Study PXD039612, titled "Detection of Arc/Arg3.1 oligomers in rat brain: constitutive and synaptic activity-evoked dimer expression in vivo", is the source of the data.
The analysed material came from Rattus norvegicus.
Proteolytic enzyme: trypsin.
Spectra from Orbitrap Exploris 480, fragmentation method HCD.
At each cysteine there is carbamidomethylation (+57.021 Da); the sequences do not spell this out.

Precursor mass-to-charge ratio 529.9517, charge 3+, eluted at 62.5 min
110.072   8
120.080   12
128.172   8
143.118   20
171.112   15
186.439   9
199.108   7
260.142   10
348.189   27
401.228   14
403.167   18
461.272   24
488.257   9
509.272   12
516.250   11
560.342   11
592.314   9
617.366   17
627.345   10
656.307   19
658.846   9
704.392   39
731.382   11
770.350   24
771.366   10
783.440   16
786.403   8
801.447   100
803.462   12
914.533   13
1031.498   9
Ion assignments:
ion	m/z
y4+	348.189
y5+ +L	461.272
y6+ +V	560.342
y7+ +G	617.366
y8+ +S	704.392
y9+ +P	801.447
y9++	401.228
y10+ +L	914.533
y14++	658.846
b2+ +GL	171.112
y9-H2O+	783.440
b6-H2O+	509.272
b7-H2O+	656.307
a2+	143.118
int TP	199.108
int PTGM[+15.9949]	403.167
int PTGM[+15.9949]L	516.250
Call: GLTPTGM[+15.9949]LPSGVLSGGK
Estimated confidence: near certain
Modified residues: oxidation on M7; Calculated mass: 1586.8338 Da; Precursor error: -0.3 ppm; Cleavages seen: 9 of 16; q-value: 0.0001; From protein: Protein phosphatase 3 catalytic subunit alpha (Ppp3ca, P63329); Taxon: Rattus norvegicus; Order not shown by the fragments: G1-L2, P4-M7, S14-K17